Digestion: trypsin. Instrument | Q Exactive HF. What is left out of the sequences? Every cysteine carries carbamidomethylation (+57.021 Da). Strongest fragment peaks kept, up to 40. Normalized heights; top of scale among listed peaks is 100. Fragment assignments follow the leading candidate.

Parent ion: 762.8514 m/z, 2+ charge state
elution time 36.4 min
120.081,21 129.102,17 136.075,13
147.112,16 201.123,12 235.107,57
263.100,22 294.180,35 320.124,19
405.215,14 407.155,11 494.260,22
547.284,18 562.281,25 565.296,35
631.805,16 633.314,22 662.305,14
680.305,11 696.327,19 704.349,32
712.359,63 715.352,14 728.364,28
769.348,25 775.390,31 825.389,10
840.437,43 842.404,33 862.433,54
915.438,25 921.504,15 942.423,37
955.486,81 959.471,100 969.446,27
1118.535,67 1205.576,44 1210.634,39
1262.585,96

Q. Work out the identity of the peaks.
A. 1262.585 y11; 955.486 y8; 1118.535 y9; 712.359 y6; 235.107 a2; 1205.576 y10; 294.180 y2; 565.296 y5; 494.260 y4; 263.100 b2; 120.081 immonium F; 696.327 y12-H2O^2; 320.124 b3; 547.284 y5-H2O; 129.102 y1-H2O; 631.805 y11^2; 147.112 y1; 405.215 y3-H2O; 136.075 immonium Y; 407.155 b4

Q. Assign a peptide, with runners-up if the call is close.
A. DFGSYDKFAAEFK
Posterior probability: 99%

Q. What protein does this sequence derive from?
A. Superoxide dismutase (A6XGW3, Polytomella parva), residues 88 to 100.

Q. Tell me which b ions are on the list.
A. b2, b3 and b4.

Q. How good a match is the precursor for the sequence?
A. Taking 762.8539 as the calculated m/z, the error equals -3.3 ppm.